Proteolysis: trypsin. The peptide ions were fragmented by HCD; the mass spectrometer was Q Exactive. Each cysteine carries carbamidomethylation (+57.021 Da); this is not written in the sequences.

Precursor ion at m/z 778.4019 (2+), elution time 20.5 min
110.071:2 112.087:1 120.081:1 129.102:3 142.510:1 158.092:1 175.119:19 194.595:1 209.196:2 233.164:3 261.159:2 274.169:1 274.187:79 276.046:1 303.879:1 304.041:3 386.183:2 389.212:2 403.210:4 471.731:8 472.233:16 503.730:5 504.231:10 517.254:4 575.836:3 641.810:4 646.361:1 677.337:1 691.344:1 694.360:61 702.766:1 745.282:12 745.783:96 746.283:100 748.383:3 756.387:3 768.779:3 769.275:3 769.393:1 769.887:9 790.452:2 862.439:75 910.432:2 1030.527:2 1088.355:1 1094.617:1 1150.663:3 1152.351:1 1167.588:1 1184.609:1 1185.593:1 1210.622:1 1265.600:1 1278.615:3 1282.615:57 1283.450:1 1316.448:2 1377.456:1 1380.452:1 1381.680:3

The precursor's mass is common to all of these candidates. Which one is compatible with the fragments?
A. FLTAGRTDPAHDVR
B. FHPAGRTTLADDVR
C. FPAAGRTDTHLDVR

(A)

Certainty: near certain
Fragment annotation: y2+ = 274.187 | b8+ = 862.439 | y6+ = 694.360 | b12+ = 1282.615 | y1+ = 175.119 | prec-NH3++ = 769.887 | b9-NH3++ = 471.731 | b12++ = 641.810 | b13+ = 1381.680 | a2+ = 233.164 | y12-NH3+ = 1278.615 | b2+ = 261.159 | H immonium = 110.071 | y8+ = 910.432 | y3+ = 389.212 | b10+ = 1030.527 | b11+ = 1167.588 | prec-H2O++ = 769.393 | y6-NH3+ = 677.337 | b6+ = 646.361 | F immonium = 120.081 | b13++ = 691.344 | R-NH3 immonium = 112.087 | y1-NH3+ = 158.092